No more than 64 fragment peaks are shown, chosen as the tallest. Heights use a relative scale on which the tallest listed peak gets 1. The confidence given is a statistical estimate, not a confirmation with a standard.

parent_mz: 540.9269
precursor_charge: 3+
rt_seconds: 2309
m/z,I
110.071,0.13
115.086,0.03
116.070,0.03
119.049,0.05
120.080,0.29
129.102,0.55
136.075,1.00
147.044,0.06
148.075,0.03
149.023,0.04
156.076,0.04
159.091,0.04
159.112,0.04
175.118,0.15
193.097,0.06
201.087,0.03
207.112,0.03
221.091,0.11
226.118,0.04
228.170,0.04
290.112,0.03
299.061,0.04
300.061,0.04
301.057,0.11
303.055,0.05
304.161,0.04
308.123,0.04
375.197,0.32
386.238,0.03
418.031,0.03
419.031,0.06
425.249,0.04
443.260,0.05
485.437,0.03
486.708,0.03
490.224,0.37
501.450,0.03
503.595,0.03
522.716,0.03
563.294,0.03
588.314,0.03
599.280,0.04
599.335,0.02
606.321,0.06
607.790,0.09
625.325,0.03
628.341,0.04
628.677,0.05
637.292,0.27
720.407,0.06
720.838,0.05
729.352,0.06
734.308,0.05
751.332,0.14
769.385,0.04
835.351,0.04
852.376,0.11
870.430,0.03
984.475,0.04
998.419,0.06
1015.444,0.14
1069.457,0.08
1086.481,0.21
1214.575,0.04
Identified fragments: immonium F = 120.08, immonium Y = 136.08, y1 = 175.12, a2 = 193.10, int(AE) = 201.09, b2 = 221.09, int(VK) = 228.17, b3-18 = 290.11, y2 = 304.16, b3 = 308.12, y3 = 375.20, int(SVKA) = 386.24, y4 = 490.22, b6-18 = 588.31, y10-17^2+ = 599.28, b6 = 606.32, y10^2+ = 607.79, y5 = 637.29, y13-17^2+ = 720.84, y13^2+ = 729.35, y6-17 = 734.31, y6 = 751.33, b7 = 769.39, y7-17 = 835.35, y7 = 852.38, b8 = 870.43, b9 = 984.48, y8-17 = 998.42, y8 = 1015.44, y9-17 = 1069.46, y9 = 1086.48, y10 = 1214.58
Match: YGSVKAYTNFDAER - 99%
Modified residues: none
Formula: C72H105N19O24
Precursor error: +0.5 ppm
Share of listed intensity explained: 68%
Bonds covered: 13 of 13
Observed mass: 1619.759 Da

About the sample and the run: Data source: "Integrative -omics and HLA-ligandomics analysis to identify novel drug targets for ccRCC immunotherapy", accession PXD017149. The sample under study is from Homo sapiens. HLA class I (W6/32) and class II (Tü39, L243) peptide complexes immunoaffinity purified from tissue; peptides analysed by reversed-phase nanoLC-MS/MS on LTQ Orbitrap, five technical replicates per sample; Proteome Discoverer search, unspecific cleavage, 5% FDR. Experimental condition: material: tumor tissue; clinical group: clear cell renal cell carcinoma; extract: HLA class II peptides (Tü39 and L243 immunoprecipitation). The samples were not digested with a protease. These are HCD spectra acquired on LTQ Orbitrap.